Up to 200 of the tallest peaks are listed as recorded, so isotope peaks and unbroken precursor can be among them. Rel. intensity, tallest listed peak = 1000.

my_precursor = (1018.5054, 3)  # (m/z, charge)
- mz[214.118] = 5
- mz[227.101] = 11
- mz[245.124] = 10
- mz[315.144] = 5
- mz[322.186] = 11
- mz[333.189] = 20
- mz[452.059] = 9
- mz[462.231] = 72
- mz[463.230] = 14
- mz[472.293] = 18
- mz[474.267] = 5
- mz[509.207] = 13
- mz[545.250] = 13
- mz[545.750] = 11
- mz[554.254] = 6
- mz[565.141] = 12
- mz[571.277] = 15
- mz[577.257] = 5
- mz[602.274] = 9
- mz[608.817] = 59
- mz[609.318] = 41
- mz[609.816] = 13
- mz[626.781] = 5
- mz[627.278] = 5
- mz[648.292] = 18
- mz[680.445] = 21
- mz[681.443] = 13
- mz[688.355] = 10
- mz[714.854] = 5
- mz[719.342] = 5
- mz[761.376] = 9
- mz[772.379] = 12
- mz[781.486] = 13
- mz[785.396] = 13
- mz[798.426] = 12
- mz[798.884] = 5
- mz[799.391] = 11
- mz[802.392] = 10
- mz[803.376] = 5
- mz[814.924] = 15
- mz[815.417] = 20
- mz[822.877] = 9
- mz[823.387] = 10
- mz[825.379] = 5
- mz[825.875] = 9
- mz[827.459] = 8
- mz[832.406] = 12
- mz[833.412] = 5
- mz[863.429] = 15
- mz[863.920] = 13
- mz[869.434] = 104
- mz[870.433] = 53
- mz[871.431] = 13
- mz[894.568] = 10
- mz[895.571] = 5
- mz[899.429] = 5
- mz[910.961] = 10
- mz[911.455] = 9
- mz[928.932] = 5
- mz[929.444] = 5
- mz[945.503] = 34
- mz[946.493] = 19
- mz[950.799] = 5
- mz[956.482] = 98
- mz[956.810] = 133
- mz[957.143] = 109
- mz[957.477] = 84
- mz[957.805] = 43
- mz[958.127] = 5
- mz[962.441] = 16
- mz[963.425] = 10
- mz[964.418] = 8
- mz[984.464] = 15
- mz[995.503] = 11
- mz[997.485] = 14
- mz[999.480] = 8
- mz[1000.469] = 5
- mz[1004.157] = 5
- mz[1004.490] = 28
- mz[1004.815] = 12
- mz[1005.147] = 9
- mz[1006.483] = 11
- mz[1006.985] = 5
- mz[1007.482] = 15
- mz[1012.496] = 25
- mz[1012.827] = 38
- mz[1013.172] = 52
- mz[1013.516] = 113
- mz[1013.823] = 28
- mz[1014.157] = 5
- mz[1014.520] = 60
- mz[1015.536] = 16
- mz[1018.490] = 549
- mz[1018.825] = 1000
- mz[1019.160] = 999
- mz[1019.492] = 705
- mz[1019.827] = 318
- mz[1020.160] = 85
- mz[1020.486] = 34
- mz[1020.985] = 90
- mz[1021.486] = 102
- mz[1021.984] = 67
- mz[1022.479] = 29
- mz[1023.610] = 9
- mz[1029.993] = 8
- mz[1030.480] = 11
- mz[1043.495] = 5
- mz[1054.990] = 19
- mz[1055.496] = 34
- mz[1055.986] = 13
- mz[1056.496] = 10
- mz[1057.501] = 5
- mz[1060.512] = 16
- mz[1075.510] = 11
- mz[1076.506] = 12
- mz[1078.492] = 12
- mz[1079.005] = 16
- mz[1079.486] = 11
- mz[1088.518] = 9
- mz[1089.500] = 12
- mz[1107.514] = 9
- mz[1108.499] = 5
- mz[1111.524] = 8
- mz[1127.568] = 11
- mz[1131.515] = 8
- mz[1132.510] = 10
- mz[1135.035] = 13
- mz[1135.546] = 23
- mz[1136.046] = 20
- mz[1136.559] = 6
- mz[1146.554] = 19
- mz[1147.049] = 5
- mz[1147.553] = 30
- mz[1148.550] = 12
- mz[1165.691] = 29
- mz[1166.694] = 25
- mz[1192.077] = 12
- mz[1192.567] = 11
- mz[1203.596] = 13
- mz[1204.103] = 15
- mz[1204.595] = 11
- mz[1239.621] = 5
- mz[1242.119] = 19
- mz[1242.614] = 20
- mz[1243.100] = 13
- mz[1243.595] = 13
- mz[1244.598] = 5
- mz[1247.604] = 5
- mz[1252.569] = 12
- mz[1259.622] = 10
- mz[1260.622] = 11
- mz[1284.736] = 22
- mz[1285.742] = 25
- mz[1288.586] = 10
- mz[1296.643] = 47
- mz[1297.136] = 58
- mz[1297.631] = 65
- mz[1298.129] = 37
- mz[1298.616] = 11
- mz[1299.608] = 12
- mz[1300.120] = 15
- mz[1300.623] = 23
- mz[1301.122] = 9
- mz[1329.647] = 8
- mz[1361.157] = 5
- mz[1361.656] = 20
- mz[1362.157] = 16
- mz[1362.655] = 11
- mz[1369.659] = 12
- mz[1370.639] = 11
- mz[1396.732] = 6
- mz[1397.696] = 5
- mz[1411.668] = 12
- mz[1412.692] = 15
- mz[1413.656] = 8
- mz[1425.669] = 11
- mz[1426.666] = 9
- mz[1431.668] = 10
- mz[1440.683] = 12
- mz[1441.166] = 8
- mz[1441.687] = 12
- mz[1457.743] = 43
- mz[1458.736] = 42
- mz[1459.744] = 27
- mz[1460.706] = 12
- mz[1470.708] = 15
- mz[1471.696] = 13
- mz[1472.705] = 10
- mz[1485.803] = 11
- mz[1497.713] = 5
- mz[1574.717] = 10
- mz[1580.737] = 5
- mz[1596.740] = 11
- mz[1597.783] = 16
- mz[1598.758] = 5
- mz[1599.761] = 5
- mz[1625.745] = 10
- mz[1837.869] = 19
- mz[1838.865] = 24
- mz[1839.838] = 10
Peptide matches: {"GELRDTILDWED(-h2o)SLPDRDLALADEASR": "strong, 85%"}
Modifications: dehydration on D12
Formula: C130H205N37O48
Monoisotopic mass: 3052.4738 Da
Intensity explained: 71%
Backbone bonds with an ion: 18 of 26
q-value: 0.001
From protein: NAD-dependent protein deacylase sirtuin-6 (SIRT6, Q8N6T7)
Position in protein: 179-205
Organism: Homo sapiens
Order not fixed by the main ion series: G1-E2, L3-R4, T6-I7, W10-E11, S13-L14, P15-D16, A25-R27
Peak identities: [(1018.825, "p^3+i"), (1019.160, "p^3+2i"), (1019.492, "p^3+3i"), (1018.490, "p^3"), (956.810, "y25^3+i"), (1013.516, "b9"), (957.143, "y25^3+2i"), (1021.486, "y18^2+i"), (956.482, "y25^3"), (1020.985, "y18^2"), (957.477, "y25^3+3i"), (462.231, "y4"), (1021.984, "y18^2+2i"), (1297.631, "b23^2+2i"), (1014.520, "b9+i"), (608.817, "y11^2"), (1297.136, "b23^2+i"), (1296.643, "b23^2"), (609.318, "y11^2+i"), (1012.827, "p-H2O^3+i"), (1298.129, "b23^2+3i"), (1055.496, "b18^2+i"), (945.503, "y9"), (1022.479, "y18^2+3i"), (1012.496, "p-H2O^3"), (1838.865, "b16+i"), (1135.546, "y20^2+i"), (1300.623, "y23^2+2i"), (333.189, "y3"), (1242.614, "y22^2+i"), (1136.046, "y20^2+2i"), (1242.119, "y22^2"), (1054.990, "b18^2"), (1837.869, "b16"), (648.292, "y6"), (1060.512, "y10"), (814.924, "y15^2"), (1204.103, "b21^2+i"), (863.429, "y16^2"), (571.277, "b5"), (1300.120, "y23^2+i"), (997.485, "b17^2"), (463.230, "y4+i"), (609.816, "y11^2+2i"), (1203.596, "b21^2"), (1135.035, "y20^2"), (1299.608, "y23^2"), (1411.668, "y13-NH3"), (832.406, "y8"), (1078.492, "y19^2"), (1204.595, "b21^2+2i"), (995.503, "b9-H2O"), (1425.669, "b12"), (1431.668, "b26-NH3^2"), (245.124, "y2-NH3"), (1426.666, "b12+i"), (1301.122, "y23^2+3i"), (761.376, "y7"), (1111.524, "b19^2"), (554.254, "b5-NH3"), (714.854, "y13^2"), (1361.157, "b24^2"), (577.257, "y5"), (833.412, "y8+i"), (1043.495, "y10-NH3")]

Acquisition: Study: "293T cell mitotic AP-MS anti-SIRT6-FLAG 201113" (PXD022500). Organism(s): Homo sapiens. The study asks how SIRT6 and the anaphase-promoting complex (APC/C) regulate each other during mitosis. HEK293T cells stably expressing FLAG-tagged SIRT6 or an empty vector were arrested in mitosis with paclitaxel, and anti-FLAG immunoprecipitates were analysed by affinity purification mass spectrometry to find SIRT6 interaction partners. The sample: strain: HEK293T; material: cells; treatment: paclitaxel (mitotic arrest); time: mitosis; medium: DMEM with 10% fetal bovine serum; extract: anti-FLAG immunoprecipitation, in-gel digest. Digested with trypsin. The instrument was Q Exactive HF, and the fragmentation method was HCD.